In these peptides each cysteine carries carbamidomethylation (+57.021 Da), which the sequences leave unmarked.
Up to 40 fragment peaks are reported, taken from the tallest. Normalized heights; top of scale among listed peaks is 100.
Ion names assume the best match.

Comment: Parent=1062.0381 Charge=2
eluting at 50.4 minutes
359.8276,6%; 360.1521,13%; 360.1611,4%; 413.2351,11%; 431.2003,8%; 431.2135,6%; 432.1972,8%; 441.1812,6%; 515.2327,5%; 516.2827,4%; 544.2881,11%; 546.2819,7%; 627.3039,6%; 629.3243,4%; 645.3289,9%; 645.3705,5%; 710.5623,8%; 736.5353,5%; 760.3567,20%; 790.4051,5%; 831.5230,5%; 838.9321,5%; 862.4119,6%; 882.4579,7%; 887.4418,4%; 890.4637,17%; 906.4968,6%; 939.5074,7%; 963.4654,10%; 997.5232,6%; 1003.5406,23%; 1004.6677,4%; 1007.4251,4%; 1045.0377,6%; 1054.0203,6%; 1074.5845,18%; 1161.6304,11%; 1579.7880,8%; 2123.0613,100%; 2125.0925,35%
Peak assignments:
m/z 360.1611: b3
m/z 431.2003: b4
m/z 431.2135: int LTDT
m/z 544.2881: b5
m/z 645.3289: b6
m/z 760.3567: b7
m/z 790.4051: y15²⁺
m/z 882.4579: y17²⁺
m/z 890.4637: y8
m/z 1003.5406: y9
m/z 1074.5845: y10
m/z 1161.6304: y11
m/z 1579.7880: y15
m/z 2123.0613: prec
Proposed sequence: MDLALTDTTSALDSDTLIAR (fairly confident)
Modifications: none
Formula: C88H151N23O35S
Calculated monoisotopic mass: 2122.0464 Da
Precursor error: +7.2 ppm
Matched intensity: 56%

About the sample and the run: Biological source: Caulobacter vibrioides NA1000. enzyme=trypsin. Instrument for these spectra: timsTOF Pro.